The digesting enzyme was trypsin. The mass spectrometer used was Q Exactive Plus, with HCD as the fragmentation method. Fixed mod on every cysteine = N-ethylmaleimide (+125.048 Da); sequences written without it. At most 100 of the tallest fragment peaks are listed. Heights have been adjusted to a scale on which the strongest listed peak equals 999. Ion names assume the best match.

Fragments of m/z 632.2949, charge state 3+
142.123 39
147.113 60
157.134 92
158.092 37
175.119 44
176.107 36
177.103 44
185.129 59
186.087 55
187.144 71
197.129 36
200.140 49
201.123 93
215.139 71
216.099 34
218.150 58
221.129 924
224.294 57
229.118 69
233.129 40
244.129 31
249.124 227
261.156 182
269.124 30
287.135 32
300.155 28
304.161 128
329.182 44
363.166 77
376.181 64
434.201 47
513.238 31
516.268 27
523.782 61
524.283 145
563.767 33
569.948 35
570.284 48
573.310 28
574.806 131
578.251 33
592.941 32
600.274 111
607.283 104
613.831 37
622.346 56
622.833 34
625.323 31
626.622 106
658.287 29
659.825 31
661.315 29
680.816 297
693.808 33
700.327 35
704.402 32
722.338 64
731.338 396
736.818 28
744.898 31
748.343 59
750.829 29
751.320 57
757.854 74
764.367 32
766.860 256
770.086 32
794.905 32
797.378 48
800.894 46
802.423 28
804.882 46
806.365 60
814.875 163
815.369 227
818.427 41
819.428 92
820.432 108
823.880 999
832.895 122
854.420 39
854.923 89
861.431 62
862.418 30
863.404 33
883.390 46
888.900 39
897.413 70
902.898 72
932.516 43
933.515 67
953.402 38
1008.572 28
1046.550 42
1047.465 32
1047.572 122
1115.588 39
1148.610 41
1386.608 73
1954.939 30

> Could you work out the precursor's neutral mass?
Mass (neutral) 1893.863 Da, computed as (m/z − 1.00728) × 3.

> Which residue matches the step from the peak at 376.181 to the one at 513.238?
Observed difference: 137.057. Matching residue: histidine (H). Residue mass: 137.059.

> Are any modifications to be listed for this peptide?
Negative.

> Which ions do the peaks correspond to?
y15 2+ (823.880) | a2 (221.129) | y13 2+ (731.338) | y12 2+ (680.816) | y14 2+ (766.860) | y15-NH3 2+ (815.369) | b2 (249.124) | y2 (261.156) | y15-H2O 2+ (814.875) | y5 (600.274) | precursor-NH3 3+ (626.622) | y11 2+ (607.283) | b3 (363.166) | y14-H2O 2+ (757.854) | y16 2+ (897.413) | y3 (376.181) | y13-H2O 2+ (722.338) | y1 (147.113) | int. NA (186.087) | b4 (434.201) | y8 (883.390) | y16-NH3 2+ (888.900) | int. NA-CO (158.092) | y10 2+ (563.767) | int. NAT (287.135) | y4 (513.238) | y2-NH3 (244.129) | int. NAT-H2O (269.124)

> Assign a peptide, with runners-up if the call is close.
TFNATFSSRPADSHDNK
Probability correct: 0.99

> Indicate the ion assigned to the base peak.
m/z 823.880 is labelled y15 2+, which refers to the last 15 residues (NATFSSRPADSHDNK), charge 2+.